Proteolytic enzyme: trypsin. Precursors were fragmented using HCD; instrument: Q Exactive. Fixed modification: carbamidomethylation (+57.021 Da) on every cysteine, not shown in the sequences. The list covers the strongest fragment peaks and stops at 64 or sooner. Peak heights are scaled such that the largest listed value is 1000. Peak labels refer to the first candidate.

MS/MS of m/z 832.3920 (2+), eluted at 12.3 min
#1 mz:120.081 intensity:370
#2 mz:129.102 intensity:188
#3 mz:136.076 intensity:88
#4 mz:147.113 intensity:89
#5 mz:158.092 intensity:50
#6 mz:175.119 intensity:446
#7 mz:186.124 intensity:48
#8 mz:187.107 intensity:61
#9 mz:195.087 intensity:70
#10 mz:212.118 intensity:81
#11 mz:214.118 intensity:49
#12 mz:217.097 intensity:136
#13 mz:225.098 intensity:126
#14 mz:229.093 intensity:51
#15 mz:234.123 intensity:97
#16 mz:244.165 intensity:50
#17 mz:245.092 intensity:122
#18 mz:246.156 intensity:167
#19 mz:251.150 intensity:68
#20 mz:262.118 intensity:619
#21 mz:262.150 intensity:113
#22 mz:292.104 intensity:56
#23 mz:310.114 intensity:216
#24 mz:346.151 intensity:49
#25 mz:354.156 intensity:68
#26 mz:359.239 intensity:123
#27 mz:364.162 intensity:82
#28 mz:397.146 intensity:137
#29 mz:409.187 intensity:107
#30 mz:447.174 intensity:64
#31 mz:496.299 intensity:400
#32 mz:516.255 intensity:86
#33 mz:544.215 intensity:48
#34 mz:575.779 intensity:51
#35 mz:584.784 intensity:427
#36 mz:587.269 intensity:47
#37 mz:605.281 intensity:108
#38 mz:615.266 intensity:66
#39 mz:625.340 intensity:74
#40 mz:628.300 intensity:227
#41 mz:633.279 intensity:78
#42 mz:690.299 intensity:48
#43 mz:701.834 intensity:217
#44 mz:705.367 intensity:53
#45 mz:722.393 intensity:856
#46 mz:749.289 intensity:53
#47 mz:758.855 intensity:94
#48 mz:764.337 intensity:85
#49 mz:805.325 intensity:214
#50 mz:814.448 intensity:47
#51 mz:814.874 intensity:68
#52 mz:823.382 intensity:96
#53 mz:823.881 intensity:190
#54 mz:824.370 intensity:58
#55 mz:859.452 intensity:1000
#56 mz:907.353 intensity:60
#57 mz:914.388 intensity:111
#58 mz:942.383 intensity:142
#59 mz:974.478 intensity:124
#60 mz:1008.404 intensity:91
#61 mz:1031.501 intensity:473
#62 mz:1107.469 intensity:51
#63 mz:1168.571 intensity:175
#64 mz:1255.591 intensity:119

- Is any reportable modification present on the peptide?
  None to report.

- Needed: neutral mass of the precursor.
  In daltons, 1662.769, from (m/z − 1.00728) × 2.

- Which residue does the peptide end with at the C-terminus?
  Residue: arginine (R).

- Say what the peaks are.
  175.12 is y1 +R, 246.16 is y2 +A, 359.24 is y3 +L, 496.30 is y4 +H, 625.34 is y5 +E, 722.39 is y6 +P, 859.45 is y7 +H, 974.48 is y8 +D, 1031.50 is y9 +G, 516.26 is y9(2+), 584.78 is y10(2+) +H, 1255.59 is y11 +S, 628.30 is y11(2+), 701.83 is y12(2+) +F, 758.86 is y13(2+) +N, 262.12 is b2 +FN, 409.19 is b3 +F, 633.28 is b5 +SH, 690.30 is b6 +G, 805.33 is b7 +D, 942.38 is b8 +H, 158.09 is y1-NH3, 705.37 is y6-NH3, 575.78 is y10-H2O(2+), 245.09 is b2-NH3, 615.27 is b5-H2O, 234.12 is a2, 605.28 is a5, 914.39 is a8, 823.38 is prec-H2O(2+), 823.88 is prec-NH3(2+), 195.09 is internal-HG, 225.10 is internal-SH, 251.15 is internal-HL, 310.11 is internal-HGD, 346.15 is internal-HPE-H2O, 364.16 is internal-HPE, 397.15 is internal-SHGD, 447.17 is internal-HGDH, 120.08 is imm. F

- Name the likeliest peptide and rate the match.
    FNFSHGDHPEHLAR (0.99)

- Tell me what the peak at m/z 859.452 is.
  The ion y7 gives the peak at m/z 859.452; it corresponds to the last 7 residues (HPEHLAR), charge 1+.

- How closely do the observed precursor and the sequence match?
  Calculated m/z 832.3898 implies an error of +2.6 ppm.

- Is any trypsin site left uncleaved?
  No.